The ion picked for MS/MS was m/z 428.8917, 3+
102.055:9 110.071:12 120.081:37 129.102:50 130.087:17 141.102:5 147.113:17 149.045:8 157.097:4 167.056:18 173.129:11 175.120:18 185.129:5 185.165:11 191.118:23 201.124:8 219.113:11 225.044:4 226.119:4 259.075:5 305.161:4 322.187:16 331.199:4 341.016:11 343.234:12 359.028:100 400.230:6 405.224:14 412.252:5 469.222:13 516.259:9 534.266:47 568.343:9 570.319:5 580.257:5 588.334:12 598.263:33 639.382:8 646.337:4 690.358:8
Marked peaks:
y1 +R 175.120
y2 +F 322.187
y3 +M(ox) 469.222
y4 +E 598.263
b3 +KTT 331.199
b6 +VTG 588.334
y2-NH3 305.161
y3-CH4SO 405.224
y4-CH4SO 534.266
y4-H2O 580.257
y6-CH4SO 690.358
b3-H2O²⁺ 157.097
b4-H2O 412.252
b6-H2O 570.319
imm. E 102.055
imm. F 120.081
Sequence: KTTVTGVEM(ox)FR
Certainty: high, 99%
Other contenders: none
Elemental formula: C55H93N15O18S; Precursor error: -0.9 ppm; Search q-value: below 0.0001; Protein's organism: Bacillus subtilis; Order taken from the database: K1-T3, V4-G6

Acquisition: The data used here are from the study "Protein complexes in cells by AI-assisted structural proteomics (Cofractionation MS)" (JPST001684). The sample was sourced from Bacillus subtilis subsp. subtilis str. 168. Recorded for this sample: strain: 168. Digestion of the proteins employed trypsin. These spectra were measured on Q Exactive.